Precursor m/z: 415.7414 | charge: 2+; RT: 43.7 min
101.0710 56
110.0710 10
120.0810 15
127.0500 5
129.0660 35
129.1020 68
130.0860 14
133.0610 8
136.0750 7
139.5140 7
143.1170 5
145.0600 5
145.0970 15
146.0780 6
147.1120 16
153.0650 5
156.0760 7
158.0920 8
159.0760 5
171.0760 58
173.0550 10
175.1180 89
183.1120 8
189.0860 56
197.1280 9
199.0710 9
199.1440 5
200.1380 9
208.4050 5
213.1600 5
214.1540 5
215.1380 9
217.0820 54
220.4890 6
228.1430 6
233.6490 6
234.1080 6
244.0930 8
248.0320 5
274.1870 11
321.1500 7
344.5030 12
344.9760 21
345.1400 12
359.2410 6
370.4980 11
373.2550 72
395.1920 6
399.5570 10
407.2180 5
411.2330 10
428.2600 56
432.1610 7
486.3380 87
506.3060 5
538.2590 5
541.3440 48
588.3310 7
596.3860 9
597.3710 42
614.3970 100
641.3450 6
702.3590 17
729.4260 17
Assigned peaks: [(175.1180, "y1 +R"), (274.1870, "y2 +V"), (373.2550, "y3 +V"), (486.3380, "y4 +L"), (614.3970, "y5 +Q"), (729.4260, "y6 +D"), (217.0820, "b2 +TD"), (345.1400, "b3 +Q"), (158.0920, "y1-17"), (597.3710, "y5-17"), (199.0710, "b2-18"), (189.0860, "a2"), (199.1440, "VV internal"), (213.1600, "LV internal"), (244.0930, "DQ internal"), (101.0710, "imm Q")]
Proposed peptide: TDQLVVR [0.99]
PTMs: none; Precursor mass error: +3.0 ppm; Cleavages seen: 6 of 6; From protein: CDP-diacylglycerol--serine O-phosphatidyltransferase PssA (pssA, P23830); Location: 341-347; Specificity: one end was not made by the enzyme; Residues the ladder does not order: none

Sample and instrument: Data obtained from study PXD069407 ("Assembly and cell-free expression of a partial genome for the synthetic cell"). Conditions of this sample: material: cell-free expression reaction (PURE system); time: 16 h at 37 °C; extract: tryptic digest. The proteins were cleaved with trypsin. Spectra from Q Exactive.